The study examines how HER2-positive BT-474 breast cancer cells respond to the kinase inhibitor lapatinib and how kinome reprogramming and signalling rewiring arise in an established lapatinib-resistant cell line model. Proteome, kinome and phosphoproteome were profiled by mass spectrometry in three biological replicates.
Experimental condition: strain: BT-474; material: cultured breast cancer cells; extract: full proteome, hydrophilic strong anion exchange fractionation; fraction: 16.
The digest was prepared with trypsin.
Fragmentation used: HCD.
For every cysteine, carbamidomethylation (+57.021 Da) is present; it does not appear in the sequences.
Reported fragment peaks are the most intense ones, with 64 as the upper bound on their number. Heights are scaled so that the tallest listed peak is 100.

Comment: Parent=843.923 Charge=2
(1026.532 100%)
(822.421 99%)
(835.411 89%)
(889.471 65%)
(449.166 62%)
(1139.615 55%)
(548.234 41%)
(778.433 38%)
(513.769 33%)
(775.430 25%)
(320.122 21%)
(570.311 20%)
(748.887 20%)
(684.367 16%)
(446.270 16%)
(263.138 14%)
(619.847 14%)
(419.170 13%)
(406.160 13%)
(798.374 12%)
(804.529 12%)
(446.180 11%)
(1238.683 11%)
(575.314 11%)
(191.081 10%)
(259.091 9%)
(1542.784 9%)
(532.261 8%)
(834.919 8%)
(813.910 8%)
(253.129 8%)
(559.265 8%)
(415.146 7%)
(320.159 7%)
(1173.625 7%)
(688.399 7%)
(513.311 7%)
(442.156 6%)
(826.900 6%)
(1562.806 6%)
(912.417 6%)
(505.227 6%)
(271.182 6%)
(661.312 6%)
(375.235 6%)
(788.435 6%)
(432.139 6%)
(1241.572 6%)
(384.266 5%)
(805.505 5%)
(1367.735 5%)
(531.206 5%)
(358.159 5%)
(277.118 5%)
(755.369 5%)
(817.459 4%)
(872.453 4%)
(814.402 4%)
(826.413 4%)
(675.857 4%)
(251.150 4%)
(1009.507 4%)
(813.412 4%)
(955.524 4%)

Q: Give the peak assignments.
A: y3 = 375.24; y4 = 446.27; y5 = 575.31; y6 = 688.40; y7 = 775.43; y8 = 889.47; y9 = 1026.53; y9++ = 513.77; y10 = 1139.62; y10++ = 570.31; y11 = 1238.68; y11++ = 619.85; y12 = 1367.74; y12++ = 684.37; y13++ = 748.89; b1 = 191.08; b2 = 320.12; b3 = 449.17; b4 = 548.23; b5 = 661.31; b6 = 798.37; b7 = 912.42; b10 = 1241.57; y8-NH3 = 872.45; y9-NH3 = 1009.51; y12-NH3++ = 675.86; precursor-H2O++ = 834.92; precursor-NH3++ = 835.41; int. LH = 251.15; int. EE = 259.09; int. EEV = 358.16

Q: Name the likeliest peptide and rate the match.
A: (+43.01)-FEEVLHNSIEASLR, probability 99%

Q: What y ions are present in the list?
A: y3, y4, y5, y6, y7, y8, y9, y10, y11, y12 and y13.